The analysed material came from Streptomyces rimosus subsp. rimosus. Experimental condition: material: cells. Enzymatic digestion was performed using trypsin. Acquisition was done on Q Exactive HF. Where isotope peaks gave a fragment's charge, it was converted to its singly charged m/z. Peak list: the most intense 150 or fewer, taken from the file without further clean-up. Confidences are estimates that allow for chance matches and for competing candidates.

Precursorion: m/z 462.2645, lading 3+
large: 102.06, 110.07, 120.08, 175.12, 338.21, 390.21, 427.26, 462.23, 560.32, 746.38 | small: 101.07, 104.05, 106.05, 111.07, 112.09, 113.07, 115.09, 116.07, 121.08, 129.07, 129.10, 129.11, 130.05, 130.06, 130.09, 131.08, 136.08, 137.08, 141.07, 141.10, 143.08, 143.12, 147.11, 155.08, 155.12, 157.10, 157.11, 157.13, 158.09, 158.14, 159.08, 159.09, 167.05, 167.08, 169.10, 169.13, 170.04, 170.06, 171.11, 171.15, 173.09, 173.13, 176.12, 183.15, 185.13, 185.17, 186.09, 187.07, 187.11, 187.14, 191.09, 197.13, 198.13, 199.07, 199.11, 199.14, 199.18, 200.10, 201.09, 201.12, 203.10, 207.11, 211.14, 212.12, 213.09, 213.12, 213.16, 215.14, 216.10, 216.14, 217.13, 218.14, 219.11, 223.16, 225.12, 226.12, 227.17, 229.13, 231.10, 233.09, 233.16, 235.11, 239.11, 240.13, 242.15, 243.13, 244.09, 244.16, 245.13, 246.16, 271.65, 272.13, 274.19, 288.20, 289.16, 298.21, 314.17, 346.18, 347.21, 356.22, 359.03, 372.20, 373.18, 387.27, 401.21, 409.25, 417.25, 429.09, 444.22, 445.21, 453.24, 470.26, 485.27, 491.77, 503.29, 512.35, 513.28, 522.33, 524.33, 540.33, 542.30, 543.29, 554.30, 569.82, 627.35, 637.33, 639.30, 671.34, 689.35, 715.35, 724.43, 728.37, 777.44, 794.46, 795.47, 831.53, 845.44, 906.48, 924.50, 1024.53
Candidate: EILALVGEGLTNR (confident)
Calculated monoisotopic mass: 1383.7722 Da; Bonds covered: 10 of 12; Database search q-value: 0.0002; From protein: Transcriptional regulatory protein DevR (DosR) (devR6, A0ABY3ZCD7); Protein positions: 171-183; Residues the ladder does not order: E1-I2, G7-E8
Peak identities: y(5) at 560.32 | y(3) at 390.21 | y(7) at 746.38 | y(1) at 175.12 | a(1) at 102.06 | b(4) at 427.26 | b(3)-H2O at 338.21 | internal-LA at 185.13 | a(2) at 215.14 | b(4)-H2O at 409.25 | internal-LA-CO at 157.13 | internal-GE at 187.07 | internal-GL-CO at 143.12 | y(4) at 503.29 | internal-GE-CO at 159.08 | internal-LV-CO at 185.17 | internal-VG-CO at 129.10 | y(7)-H2O at 728.37 | b(3) at 356.22 | b(2) at 243.13 | internal-ILA at 298.21 | y(2) at 289.16 | internal-GEG at 244.09 | y(1)-NH3 at 158.09 | y(3)-NH3 at 373.18 | y(2)-NH3 at 272.13 | internal-LV at 213.16 | b(5) at 540.33 | y(5)-H2O++ at 271.65 | internal-GL at 171.11 | internal-VG at 157.10 | R-NH3 immonium at 112.09 | internal-IL at 227.17 | b(2)-H2O at 225.12 | y(5)-NH3 at 543.29 | internal-TN at 216.10 | y(3)-H2O at 372.20 | b(5)-H2O at 522.33 | y(1)-H2O at 157.11 | y(5)-H2O at 542.30 | a(5) at 512.35 | internal-IL-CO at 199.18 | R immonium at 129.11 | y(6)-H2O at 671.34 | y(1) isotope at 176.12 | internal-LA-CO isotope at 158.14 | a(2) isotope at 216.14